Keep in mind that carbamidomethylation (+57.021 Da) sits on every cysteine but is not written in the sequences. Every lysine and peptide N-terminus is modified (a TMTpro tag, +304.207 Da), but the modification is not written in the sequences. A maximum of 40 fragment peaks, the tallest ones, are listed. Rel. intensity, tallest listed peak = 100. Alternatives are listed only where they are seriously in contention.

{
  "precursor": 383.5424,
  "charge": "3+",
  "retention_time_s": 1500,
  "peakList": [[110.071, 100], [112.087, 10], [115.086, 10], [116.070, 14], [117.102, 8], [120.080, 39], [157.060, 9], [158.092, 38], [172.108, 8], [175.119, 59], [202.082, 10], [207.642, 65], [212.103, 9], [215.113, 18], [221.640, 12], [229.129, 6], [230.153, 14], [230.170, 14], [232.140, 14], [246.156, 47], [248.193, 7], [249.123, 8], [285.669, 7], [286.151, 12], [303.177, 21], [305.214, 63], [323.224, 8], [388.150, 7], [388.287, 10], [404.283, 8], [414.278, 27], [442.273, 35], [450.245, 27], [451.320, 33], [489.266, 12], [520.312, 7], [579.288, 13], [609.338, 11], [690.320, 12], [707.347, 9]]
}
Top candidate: HQEFAGR
Probability correct: 99%
Modifications: only the fixed ones
Elemental formula: C44[13C]7H78N14[15N]2O14
Bond coverage: 6 of 6
Protein: Integrator complex subunit 13 (IntS13, Q8QZV7)
Residues: 669-675
Observed mass: 1147.605 Da
Order not shown by the fragments: none
Peak identities: imm. H at 110.07; imm. R-NH3 at 112.09; imm. F at 120.08; y1-NH3 at 158.09; y1 at 175.12; y2-NH3 at 215.11; b1++ at 221.64; y2 at 232.14; b2++ at 285.67; y3-NH3 at 286.15; y3 at 303.18; cleaved tag at 305.21; a1 at 414.28; b1 at 442.27; y4 at 450.25; y5 at 579.29; y6-NH3 at 690.32; y6 at 707.35

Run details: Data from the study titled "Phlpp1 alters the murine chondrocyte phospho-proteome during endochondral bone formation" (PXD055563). The biological source of the sample is Mus musculus. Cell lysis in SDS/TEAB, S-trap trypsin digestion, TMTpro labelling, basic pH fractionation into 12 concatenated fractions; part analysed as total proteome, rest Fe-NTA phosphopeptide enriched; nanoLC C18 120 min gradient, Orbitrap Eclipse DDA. Protein cleavage by trypsin.